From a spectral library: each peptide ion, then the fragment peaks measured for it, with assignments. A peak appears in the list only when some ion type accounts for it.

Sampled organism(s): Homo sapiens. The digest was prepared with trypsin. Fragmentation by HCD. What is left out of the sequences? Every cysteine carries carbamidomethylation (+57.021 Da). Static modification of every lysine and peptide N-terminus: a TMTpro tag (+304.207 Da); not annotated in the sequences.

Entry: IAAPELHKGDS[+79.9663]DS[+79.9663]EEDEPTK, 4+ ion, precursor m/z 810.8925
171.112:0.052 = PT-CO internal
199.107:0.061 = PT internal
227.102:0.083 = PE internal
305.213:0.280 = cleaved tag
325.213:0.224 = y3++
390.302:0.090 = a1
418.297:0.240 = b1
451.318:0.443 = y1
489.334:0.275 = b2
490.308:0.101 = b8+++
518.807:0.076 = b7++
547.657:0.100 = b10+++
552.366:0.414 = y2
560.371:0.529 = b3
641.665:0.098 = b12+++
649.418:1.000 = y3
734.959:0.114 = b8++
758.471:0.052 = a5
760.450:0.128 = y4-H2O
778.461:0.156 = y4
786.397:0.179 = p-H3PO4++++
786.466:0.395 = b5
786.648:0.312 = p-H3PO4++++ 13C
786.899:0.196 = p-H3PO4++++ 13C2
820.982:0.073 = b10++
893.487:0.120 = y5
899.550:0.247 = b6
1022.530:0.056 = y6
1220.590:0.067 = y8-H3PO4
Estimated probability: 99%

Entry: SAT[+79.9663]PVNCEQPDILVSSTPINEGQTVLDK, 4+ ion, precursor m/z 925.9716
173.128:0.075 = TV-CO internal
183.149:0.263 = PI-CO internal
185.092:0.113 = PD-CO internal
201.123:0.083 = TV internal
211.144:0.110 = PI internal
213.086:0.646 = PD internal
244.092:0.101 = NE internal
275.080:0.160 = NC internal
290.080:0.095 = CE internal
305.213:0.138 = cleaved tag
325.186:0.168 = PIN internal
326.170:0.492 = PDI internal
392.245:0.145 = b1
404.122:0.102 = NCE internal
418.138:0.116 = CEQ internal
439.254:0.212 = PDIL internal
451.318:0.723 = y1
454.228:0.134 = QPDI internal
463.282:0.147 = b2
532.180:0.110 = NCEQ internal
538.322:0.089 = PDILV internal
546.319:0.983 = b3-H3PO4
566.345:0.734 = y2
639.307:0.073 = PINEGQ internal
644.295:0.167 = b3
679.429:1.000 = y3
742.441:0.139 = b5-H3PO4
759.425:0.073 = y11++
759.927:0.111 = y11++ 13C
778.497:0.297 = y4
812.421:0.117 = a5
840.416:0.500 = b5
856.481:0.127 = b6-H3PO4
879.544:0.231 = y5
954.459:0.222 = b6
1064.624:0.123 = y7
1243.530:0.104 = b8
1244.534:0.105 = b8 13C
1273.612:0.117 = b9-H3PO4
1371.588:0.353 = b9
1372.590:0.378 = b9 13C
1517.844:0.066 = y11
1518.847:0.106 = y11 13C
Estimated probability: 99%